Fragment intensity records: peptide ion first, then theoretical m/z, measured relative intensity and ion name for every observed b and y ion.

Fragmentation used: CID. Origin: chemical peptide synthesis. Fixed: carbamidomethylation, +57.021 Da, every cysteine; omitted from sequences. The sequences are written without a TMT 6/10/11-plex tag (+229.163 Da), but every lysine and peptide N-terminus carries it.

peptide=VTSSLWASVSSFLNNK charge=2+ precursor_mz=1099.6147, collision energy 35
1038.578	9999 (y7)
1295.716	8485 (y10)
717.446	7880 (y4)
903.514	7880 (b6)
974.551	7880 (b7)
1224.679	7880 (y9)
1481.795	7270 (y11)
1061.583	6967 (b8)
604.350	4545 (b4)
864.514	3940 (y5)
1137.646	3940 (y8)
951.546	3332 (y6)
1594.879	3332 (y12)
376.276	2727 (y1)
1869.991	2727 (y15)
1247.683	2424 (b10)
1160.651	2121 (b9)
1822.954	2121 (b15)
517.318	1817 (b3)
1708.911	1817 (b14)
490.319	1515 (y2)
935.499	1515 (y15^2+)
1334.715	1515 (b11)
841.459	909 (y13^2+)
1681.911	909 (y13)
1768.943	909 (y14)
329.239	606 (b1)
430.286	606 (b2)
569.327	606 (y8^2+)
648.361	606 (y10^2+)

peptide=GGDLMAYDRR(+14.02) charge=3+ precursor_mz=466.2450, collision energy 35
173.121	9999 (y2^2+)
459.240	9599 (b3)
1052.492	5200 (b8)
572.324	3999 (b4)
604.800	3501 (b9^2+)
1053.515	2800 (y8)
460.263	2300 (y3)
703.365	1999 (b5)
189.135	1899 (y1)
345.236	1600 (y2)
347.685	1400 (y5^2+)
413.205	1100 (y6^2+)
774.402	1000 (b6)
694.363	600 (y5)
312.167	500 (y4^2+)
230.635	400 (y3^2+)
469.747	300 (y7^2+)
555.772	300 (y9^2+)
623.326	300 (y4)
344.213	200 (b2)
287.192	100 (b1)
825.404	100 (y6)
937.465	100 (b7)

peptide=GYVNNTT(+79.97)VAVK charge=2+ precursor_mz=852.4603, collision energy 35
376.276	9999 (y1)
645.450	8500 (y4)
546.381	6801 (y3)
1328.645	3601 (b10)
627.836	2900 (y9^2+)
475.344	2600 (y2)
1229.577	2300 (b9)
663.366	2099 (b4)
878.457	2099 (b6)
549.323	1800 (b3)
777.409	1700 (b5)
826.464	1500 (y5)
450.255	1300 (b2)
1059.471	1300 (b7)
1155.597	1000 (y8)
287.192	500 (b1)
1158.539	500 (b8)
464.259	400 (y6^2+)
521.281	400 (y7^2+)
927.511	400 (y6)
1041.554	400 (y7)
1254.666	400 (y9)
1417.729	400 (y10)
413.735	300 (y5^2+)
709.368	200 (y10^2+)

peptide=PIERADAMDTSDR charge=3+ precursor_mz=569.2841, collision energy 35
766.367	9999 (b12^2+)
614.813	9799 (b9^2+)
456.261	5898 (b6^2+)
478.226	3999 (y4)
795.330	2900 (y7)
796.488	1100 (b5)
175.119	1000 (y1)
557.300	1000 (b8^2+)
593.253	900 (y5)
440.307	700 (b2)
708.853	700 (b11^2+)
724.293	700 (y6)
363.229	600 (b4^2+)
491.780	600 (b7^2+)
665.337	600 (b10^2+)
455.682	300 (y8^2+)
981.394	300 (y9)
398.748	200 (b5^2+)
690.315	200 (y12^2+)
725.451	200 (b4)
910.357	200 (y8)
911.515	200 (b6)
982.552	200 (b7)
362.650	100 (y6^2+)
377.178	100 (y3)
633.773	100 (y11^2+)

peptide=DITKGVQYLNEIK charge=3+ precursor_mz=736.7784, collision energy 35
600.871	9999 (b7^2+)
682.403	8822 (b8^2+)
860.488	7646 (b11^2+)
932.569	7060 (y12^2+)
345.197	6469 (b1)
376.276	6469 (y1)
489.360	5883 (y2)
795.966	5292 (b10^2+)
458.281	4707 (b2)
536.842	4707 (b6^2+)
845.529	3530 (y5)
618.402	2942 (y3)
876.027	2942 (y11^2+)
916.587	2942 (b4)
1008.593	2942 (y6)
487.308	2353 (b5^2+)
559.329	1765 (b3)
825.503	1765 (y10^2+)
646.874	1177 (y9^2+)
738.945	1177 (b9^2+)
1072.677	1177 (b6)
1136.651	1177 (y7)
504.800	588 (y6^2+)
973.608	588 (b5)
1292.741	588 (y9)

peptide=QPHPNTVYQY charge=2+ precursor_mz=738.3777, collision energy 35
647.841	9999 (b9^2+)
592.340	6000 (b3)
583.811	4099 (b8^2+)
1003.552	2800 (b7)
884.415	2099 (y7)
502.280	1800 (b7^2+)
1166.616	1300 (b8)
358.229	800 (b1)
452.746	700 (b6^2+)
473.203	600 (y3)
803.436	600 (b5)
402.222	500 (b5^2+)
904.484	400 (b6)
1118.526	400 (y9)
310.140	300 (y2)
559.767	200 (y9^2+)
689.393	200 (b4)
673.319	100 (y5)

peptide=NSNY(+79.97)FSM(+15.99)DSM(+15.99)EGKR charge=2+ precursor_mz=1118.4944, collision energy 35
952.508	9999 (y6)
1284.481	7900 (b8)
589.398	2800 (y3)
935.386	1700 (b5)
1022.418	1000 (b6)
1647.591	900 (b11)
1031.439	800 (b13^2+)
1067.535	700 (y7)
788.318	500 (b4)
1301.603	500 (y9)
545.288	400 (b3)
718.441	400 (y4)
865.476	400 (y5)
1448.671	400 (y10)
344.213	300 (b1)
532.377	300 (y2)
946.891	300 (y13^2+)
1169.454	300 (b7)
431.245	200 (b2)
1214.571	200 (y8)
1892.776	200 (y13)
846.354	100 (y11^2+)
1518.548	100 (b10)
1691.701	100 (y11)
1704.612	100 (b12)

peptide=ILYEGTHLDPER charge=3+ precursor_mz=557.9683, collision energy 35
636.345	9999 (b9^2+)
401.214	6298 (y3)
749.393	2900 (b11^2+)
522.290	2099 (b7^2+)
748.444	1999 (b4)
629.325	1500 (y5)
462.730	1400 (y8^2+)
383.696	1200 (y6^2+)
516.241	1200 (y4)
684.872	1100 (b10^2+)
578.832	1000 (b8^2+)
906.513	1000 (b6)
175.119	700 (y1)
456.338	600 (b2)
527.252	600 (y9^2+)
619.402	400 (b3)
766.384	400 (y6)
304.162	300 (y2)
805.466	300 (b5)
343.254	200 (b1)
434.220	200 (y7^2+)
665.325	200 (y11^2+)
315.166	100 (y5^2+)

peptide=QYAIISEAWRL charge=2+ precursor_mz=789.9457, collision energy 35
724.398	9999 (b10^2+)
705.413	5097 (b4)
545.319	3601 (y4)
1221.663	3601 (y10)
592.329	3501 (b3)
818.497	2800 (b5)
761.394	2700 (y6)
874.478	2600 (y7)
358.229	2500 (b1)
1058.599	2400 (y9)
1034.572	2300 (b7)
1105.609	2300 (b8)
521.292	2099 (b2)
987.562	1800 (y8)
674.362	1100 (y5)
905.529	800 (b6)
611.335	500 (y10^2+)
474.282	400 (y3)
288.203	300 (y2)
494.285	300 (y8^2+)
1291.688	200 (b9)

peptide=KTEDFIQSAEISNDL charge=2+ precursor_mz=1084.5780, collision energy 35
804.438	9999 (b10^2+)
1019.031	7099 (b14^2+)
860.980	5097 (b11^2+)
932.545	2900 (b4)
739.916	1800 (b9^2+)
904.496	1800 (b12^2+)
1192.698	1800 (b6)
961.517	1700 (b13^2+)
660.882	1500 (b7^2+)
1320.756	1200 (b7)
704.398	1100 (b8^2+)
817.518	600 (b3)
1607.868	600 (b10)
587.428	400 (b1)
1478.826	400 (b9)
976.458	300 (y9)
1407.788	300 (b8)
561.288	200 (y5)
690.330	200 (y6)
848.400	200 (y8)
1236.611	200 (y11)
1720.952	200 (b11)
688.476	100 (b2)
761.368	100 (y7)
1480.680	100 (y13)

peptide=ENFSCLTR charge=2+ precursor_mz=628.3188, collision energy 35
897.425	9999 (y7)
1081.519	8398 (b7)
867.387	7499 (b5)
980.471	7299 (b6)
359.213	7001 (b1)
473.256	6098 (b2)
783.382	5898 (y6)
707.356	3798 (b4)
549.281	2500 (y4)
636.313	1400 (y5)
389.251	1200 (y3)
276.167	600 (y2)
275.144	200 (y4^2+)
318.660	200 (y5^2+)
175.119	100 (y1)

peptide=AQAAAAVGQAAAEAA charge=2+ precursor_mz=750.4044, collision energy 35
812.483	9999 (b7)
688.326	5943 (y8)
713.414	2701 (b6)
642.377	2162 (b5)
997.563	1621 (b9)
1139.637	1621 (b11)
787.394	1350 (y9)
858.432	1350 (y10)
1068.600	1350 (b10)
571.340	1081 (b4)
1210.674	810 (b12)
500.303	540 (b3)
503.246	540 (y6)
869.504	540 (b8)
301.207	270 (b1)
432.209	270 (y5)
631.305	270 (y7)
929.469	270 (y11)

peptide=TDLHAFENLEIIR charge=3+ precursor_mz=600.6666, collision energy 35
446.245	9999 (b2)
677.878	6601 (y11^2+)
348.698	5000 (b4^2+)
384.216	4399 (b5^2+)
559.329	3701 (b3)
757.457	3300 (y6)
1033.568	3300 (y8)
1104.605	3000 (y9)
886.499	2500 (y7)
522.272	2199 (b7^2+)
579.293	2099 (b8^2+)
700.356	1800 (b10^2+)
530.330	1600 (y4)
457.750	1400 (b6^2+)
635.835	1200 (b9^2+)
696.388	1200 (b4)
621.336	900 (y10^2+)
643.414	900 (y5)
401.287	800 (y3)
322.211	600 (y5^2+)
443.753	600 (y7^2+)
767.425	400 (b5)
288.203	300 (y2)
813.440	300 (b12^2+)
552.806	200 (y9^2+)
175.119	100 (y1)
914.493	100 (b6)